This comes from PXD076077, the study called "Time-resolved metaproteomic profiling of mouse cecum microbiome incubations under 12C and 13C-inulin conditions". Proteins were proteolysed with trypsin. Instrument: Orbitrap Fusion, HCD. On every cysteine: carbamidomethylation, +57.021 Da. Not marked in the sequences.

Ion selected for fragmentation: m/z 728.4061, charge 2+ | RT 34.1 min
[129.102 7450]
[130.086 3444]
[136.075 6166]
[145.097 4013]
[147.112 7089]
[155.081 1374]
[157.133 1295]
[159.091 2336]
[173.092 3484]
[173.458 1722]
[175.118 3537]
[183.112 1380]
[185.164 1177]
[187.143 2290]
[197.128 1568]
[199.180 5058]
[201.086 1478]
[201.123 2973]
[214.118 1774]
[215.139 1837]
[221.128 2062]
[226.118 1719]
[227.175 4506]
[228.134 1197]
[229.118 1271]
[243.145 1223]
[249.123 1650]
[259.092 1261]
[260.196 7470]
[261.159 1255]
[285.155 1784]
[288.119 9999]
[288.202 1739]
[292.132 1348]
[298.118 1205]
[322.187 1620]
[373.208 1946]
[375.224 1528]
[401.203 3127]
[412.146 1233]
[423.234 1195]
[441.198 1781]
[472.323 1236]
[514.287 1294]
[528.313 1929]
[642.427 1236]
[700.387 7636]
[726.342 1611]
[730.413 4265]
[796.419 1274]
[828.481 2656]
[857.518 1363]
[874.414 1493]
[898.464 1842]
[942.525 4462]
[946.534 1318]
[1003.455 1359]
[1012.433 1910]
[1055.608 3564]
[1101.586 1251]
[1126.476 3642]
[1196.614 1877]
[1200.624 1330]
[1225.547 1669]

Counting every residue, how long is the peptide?
Number of residues: 13.

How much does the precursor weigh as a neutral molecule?
(m/z − 1.00728) × 2 = 1454.798 Da.

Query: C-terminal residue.
Lysine, i.e. K.

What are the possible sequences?
TADLLNKPVEDLK, probability 0.99

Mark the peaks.
129.102: y1-H2O
130.086: y1-NH3
145.097: a2
147.112: y1
155.081: b2-H2O
173.092: b2
260.196: y2
288.119: b3
373.208: a4
375.224: y3
401.203: b4
441.198: int(PVED)
514.287: b5
528.313: y9++
700.387: y6
828.481: y7
942.525: y8
1055.608: y9
1196.614: b11

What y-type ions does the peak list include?
y1, y2, y3, y6, y7, y8 and y9.

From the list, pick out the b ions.
b2, b3, b4, b5 and b11.

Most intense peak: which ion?
The peak at m/z 288.119 is b3: the first 3 residues (TAD), charge 1+.

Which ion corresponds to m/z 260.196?
m/z 260.196 is assigned as y2, that is, the last 2 residues (LK), charge 1+.